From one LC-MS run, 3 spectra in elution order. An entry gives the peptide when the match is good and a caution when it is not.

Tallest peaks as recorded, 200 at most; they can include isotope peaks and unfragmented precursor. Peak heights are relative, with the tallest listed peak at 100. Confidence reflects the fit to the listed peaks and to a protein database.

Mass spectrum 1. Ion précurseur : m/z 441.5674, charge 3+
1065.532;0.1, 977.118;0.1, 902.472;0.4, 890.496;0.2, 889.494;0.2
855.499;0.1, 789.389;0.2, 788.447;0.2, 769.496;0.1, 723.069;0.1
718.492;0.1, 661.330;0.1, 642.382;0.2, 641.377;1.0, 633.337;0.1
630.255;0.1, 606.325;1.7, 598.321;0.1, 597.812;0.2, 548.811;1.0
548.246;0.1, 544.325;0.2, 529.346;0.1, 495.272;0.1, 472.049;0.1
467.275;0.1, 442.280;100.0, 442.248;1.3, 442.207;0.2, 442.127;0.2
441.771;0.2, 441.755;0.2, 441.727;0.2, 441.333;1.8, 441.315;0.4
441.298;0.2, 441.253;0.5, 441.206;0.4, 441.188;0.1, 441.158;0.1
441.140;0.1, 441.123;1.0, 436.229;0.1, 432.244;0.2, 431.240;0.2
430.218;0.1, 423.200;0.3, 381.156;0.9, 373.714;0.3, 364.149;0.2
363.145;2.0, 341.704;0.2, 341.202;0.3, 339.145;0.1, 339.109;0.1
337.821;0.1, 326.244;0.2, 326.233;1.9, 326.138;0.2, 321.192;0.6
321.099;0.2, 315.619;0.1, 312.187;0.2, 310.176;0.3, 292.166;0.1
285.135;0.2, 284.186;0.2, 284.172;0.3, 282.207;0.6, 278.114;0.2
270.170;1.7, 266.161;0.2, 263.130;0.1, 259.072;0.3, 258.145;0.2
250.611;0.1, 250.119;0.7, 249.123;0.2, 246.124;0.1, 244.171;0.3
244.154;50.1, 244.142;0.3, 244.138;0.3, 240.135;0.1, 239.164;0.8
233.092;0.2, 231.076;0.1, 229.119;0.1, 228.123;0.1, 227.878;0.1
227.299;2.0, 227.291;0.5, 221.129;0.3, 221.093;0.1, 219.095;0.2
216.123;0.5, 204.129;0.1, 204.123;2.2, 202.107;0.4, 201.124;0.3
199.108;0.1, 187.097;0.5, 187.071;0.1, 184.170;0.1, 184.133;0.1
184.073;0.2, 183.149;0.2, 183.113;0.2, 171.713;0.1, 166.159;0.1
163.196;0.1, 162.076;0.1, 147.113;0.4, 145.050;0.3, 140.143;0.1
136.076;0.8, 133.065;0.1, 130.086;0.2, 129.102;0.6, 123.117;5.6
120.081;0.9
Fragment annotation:
641.377	y5
120.081	immonium F
136.076	immonium Y
250.119	a2
129.102	y1-18
321.192	y5^2+
216.123	y3^2+
147.113	y1
284.172	y2
642.382	y5 iso1
788.447	y6
544.325	y4
889.494	y7
431.240	y3
278.114	b2
890.496	y7 iso1
266.161	y2-18
130.086	y1-17
Leading candidate: NYGVTFPIFHK
Probability: 60%
Close rivals: nothing close

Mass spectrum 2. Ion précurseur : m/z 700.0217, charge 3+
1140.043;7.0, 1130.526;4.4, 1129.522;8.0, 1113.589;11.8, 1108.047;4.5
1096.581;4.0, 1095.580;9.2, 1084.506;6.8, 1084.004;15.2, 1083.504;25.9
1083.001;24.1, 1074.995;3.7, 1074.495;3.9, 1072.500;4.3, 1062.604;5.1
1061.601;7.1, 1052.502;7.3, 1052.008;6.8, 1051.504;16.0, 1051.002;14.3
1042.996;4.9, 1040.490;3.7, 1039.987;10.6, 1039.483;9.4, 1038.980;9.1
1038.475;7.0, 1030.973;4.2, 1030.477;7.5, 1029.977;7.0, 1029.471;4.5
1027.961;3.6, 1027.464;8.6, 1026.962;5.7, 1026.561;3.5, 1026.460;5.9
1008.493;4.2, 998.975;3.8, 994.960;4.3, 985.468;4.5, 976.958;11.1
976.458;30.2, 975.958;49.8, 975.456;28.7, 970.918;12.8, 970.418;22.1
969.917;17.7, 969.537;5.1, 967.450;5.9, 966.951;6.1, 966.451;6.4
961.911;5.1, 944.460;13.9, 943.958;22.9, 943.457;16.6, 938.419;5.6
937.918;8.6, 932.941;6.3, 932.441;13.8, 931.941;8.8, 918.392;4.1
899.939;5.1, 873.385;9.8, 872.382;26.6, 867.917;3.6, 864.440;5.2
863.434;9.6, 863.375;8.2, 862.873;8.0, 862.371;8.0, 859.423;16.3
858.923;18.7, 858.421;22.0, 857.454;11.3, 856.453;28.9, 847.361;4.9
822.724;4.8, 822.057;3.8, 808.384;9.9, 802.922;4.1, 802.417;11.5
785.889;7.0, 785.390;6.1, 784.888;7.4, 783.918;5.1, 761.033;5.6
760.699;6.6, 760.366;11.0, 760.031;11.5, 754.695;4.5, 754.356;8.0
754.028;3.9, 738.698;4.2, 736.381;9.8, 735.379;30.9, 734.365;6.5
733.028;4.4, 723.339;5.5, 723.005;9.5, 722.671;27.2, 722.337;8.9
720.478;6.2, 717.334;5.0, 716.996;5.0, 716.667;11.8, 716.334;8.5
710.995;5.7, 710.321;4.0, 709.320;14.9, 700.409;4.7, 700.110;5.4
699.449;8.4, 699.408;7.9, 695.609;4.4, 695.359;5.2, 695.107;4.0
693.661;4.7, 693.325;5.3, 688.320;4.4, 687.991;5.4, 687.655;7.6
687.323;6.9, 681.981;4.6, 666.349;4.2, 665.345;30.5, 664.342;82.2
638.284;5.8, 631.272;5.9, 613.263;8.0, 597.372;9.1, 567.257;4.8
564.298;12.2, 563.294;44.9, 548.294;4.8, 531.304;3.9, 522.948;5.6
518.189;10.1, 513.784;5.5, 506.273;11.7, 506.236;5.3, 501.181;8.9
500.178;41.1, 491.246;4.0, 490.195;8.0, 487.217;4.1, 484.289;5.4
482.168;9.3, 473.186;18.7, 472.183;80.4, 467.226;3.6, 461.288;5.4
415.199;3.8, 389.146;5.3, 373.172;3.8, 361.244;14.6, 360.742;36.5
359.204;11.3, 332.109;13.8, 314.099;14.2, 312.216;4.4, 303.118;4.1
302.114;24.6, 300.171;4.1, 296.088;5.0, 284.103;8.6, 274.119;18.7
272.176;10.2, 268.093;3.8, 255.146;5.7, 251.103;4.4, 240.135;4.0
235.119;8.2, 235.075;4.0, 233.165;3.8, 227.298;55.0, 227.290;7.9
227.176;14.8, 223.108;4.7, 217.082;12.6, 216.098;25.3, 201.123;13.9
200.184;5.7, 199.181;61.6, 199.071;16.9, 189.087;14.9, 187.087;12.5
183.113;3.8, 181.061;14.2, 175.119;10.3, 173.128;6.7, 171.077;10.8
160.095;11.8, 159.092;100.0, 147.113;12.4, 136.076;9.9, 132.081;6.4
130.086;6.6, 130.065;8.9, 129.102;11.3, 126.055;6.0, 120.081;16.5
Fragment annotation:
856.453	b8
872.382	y7
709.320	y6
187.087	y3-17^2+
147.113	y1
1113.589	b11
129.102	y1-18
857.454	b8 iso1
808.384	y7-64
136.076	immonium Y
873.385	y7 iso1
1095.580	b11-18
597.372	b5
1129.522	y10
130.086	y1-17
638.284	y5
513.784	b10^2+
484.289	b4
969.537	b9
548.294	b11-18^2+
985.468	y8
1130.526	y10 iso1
1072.500	y9
491.246	y4
710.321	y6 iso1
1096.581	b11-18 iso1
373.172	y3-17
1026.561	b10
Leading candidate: RDLVLSGDLGSLYAM(ox)TQDK
Probability: 90%
Close rivals: nothing close

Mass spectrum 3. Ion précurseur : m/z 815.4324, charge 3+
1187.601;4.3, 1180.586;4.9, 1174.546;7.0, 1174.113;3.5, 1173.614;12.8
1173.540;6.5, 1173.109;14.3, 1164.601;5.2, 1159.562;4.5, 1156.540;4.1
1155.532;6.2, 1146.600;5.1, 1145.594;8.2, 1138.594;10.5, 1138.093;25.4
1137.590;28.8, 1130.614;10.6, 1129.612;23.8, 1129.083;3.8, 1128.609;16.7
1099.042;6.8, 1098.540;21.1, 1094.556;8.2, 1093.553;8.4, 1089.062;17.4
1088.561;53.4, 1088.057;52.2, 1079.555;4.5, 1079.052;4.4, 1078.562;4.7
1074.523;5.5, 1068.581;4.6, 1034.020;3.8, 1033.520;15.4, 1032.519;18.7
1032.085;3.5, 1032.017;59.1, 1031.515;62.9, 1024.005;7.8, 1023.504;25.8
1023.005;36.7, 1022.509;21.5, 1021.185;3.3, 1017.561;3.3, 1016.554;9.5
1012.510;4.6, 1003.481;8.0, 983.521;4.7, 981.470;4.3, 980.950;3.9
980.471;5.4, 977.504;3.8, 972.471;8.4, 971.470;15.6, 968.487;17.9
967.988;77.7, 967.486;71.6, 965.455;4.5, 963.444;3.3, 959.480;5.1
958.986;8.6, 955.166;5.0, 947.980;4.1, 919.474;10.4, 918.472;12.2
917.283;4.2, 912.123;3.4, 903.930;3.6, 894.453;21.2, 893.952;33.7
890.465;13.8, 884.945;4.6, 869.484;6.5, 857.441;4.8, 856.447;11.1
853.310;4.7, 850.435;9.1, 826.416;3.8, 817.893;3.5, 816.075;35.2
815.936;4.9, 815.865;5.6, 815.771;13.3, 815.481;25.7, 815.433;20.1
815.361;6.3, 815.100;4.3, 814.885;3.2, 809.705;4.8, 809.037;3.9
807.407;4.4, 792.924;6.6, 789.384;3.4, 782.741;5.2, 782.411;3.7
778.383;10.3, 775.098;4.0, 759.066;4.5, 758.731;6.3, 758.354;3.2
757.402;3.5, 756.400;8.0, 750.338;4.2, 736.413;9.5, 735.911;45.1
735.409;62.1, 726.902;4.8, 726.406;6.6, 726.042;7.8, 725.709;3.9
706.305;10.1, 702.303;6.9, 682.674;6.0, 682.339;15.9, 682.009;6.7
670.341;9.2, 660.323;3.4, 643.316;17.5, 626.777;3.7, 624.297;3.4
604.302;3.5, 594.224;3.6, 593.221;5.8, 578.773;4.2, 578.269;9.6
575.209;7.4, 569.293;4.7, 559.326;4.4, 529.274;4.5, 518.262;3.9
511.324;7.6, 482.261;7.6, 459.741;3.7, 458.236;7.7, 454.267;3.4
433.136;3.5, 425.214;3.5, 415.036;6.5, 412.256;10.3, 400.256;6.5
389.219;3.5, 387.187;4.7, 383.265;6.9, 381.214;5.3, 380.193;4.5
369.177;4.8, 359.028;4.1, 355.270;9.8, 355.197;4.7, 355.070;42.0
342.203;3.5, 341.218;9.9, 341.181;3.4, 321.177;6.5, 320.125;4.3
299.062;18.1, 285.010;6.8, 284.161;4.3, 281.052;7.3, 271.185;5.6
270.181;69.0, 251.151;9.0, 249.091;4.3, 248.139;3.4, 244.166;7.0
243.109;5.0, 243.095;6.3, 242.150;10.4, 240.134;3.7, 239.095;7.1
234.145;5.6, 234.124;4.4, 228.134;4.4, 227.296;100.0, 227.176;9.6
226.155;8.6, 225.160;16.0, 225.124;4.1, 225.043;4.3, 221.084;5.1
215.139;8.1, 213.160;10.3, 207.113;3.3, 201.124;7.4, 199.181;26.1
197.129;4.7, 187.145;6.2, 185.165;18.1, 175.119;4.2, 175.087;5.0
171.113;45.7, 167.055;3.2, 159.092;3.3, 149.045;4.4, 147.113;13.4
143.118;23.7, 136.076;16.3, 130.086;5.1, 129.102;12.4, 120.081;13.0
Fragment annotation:
967.988	y17^2+ iso1
967.486	y17^2+
270.181	b3
1031.515	y18^2+
735.409	y13^2+
1032.017	y18^2+ iso1
1088.561	y19^2+ iso1
1088.057	y19^2+
171.113	b2
735.911	y13^2+ iso1
1023.005	y18-17^2+
893.952	y16^2+
1137.590	y20^2+
199.181	int LL-28
1023.504	y18-17^2+ iso1
1138.093	y20^2+ iso1
143.118	a2
1022.509	y18-18^2+
894.453	y16^2+ iso1
815.433	parent^3+
1032.519	y18^2+ iso2
185.165	int VI-28
968.487	y17^2+ iso2
643.316	y6
1089.062	y19^2+ iso2
1173.109	y21^2+
147.113	y1
815.771	parent^3+ iso1
120.081	immonium F
1173.614	y21^2+ iso1
129.102	y1-18
1138.594	y20^2+ iso2
242.150	int IQ
412.256	int AVIQ
213.160	int VI
341.218	int VIQ
355.270	a4
227.176	int LL
1016.554	y9
736.413	y13^2+ iso2
850.435	y15^2+
226.155	int PK
1145.594	y10
756.400	y7
726.042	y19^3+ iso1
1024.005	y18-17^2+ iso2
458.236	y4
511.324	b5
383.265	b4
792.924	y14^2+
726.406	y13-18^2+
869.484	y8
321.177	y3
758.731	y20^3+
271.185	b3 iso1
234.145	y2
782.741	y21^3+ iso1
1164.601	y21-17^2+
130.086	y1-17
1146.600	y10 iso1
726.902	y13-18^2+ iso1
884.945	y16-18^2+
529.274	y5
759.066	y20^3+ iso1
228.134	int LN
725.709	y19^3+
1129.083	y20-17^2+
782.411	y21^3+
1174.113	y21^2+ iso2
389.219	int IQF
757.402	y7 iso1
341.181	int DPK
454.267	int PKVE
1017.561	y9 iso1
Leading candidate: VAVIQFSDDPKVEFLLNAHSSK
Probability: 99%
Close rivals: nothing close

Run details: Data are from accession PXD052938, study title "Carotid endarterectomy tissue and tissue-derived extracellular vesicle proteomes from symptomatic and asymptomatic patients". The sample derives from Homo sapiens. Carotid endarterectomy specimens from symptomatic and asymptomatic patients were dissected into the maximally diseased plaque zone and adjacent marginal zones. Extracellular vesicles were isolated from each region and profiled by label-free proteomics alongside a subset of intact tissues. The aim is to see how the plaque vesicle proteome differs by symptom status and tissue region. Digestion: trypsin. The fragmentation method was HCD, and the measurements were made on Orbitrap Exploris 480.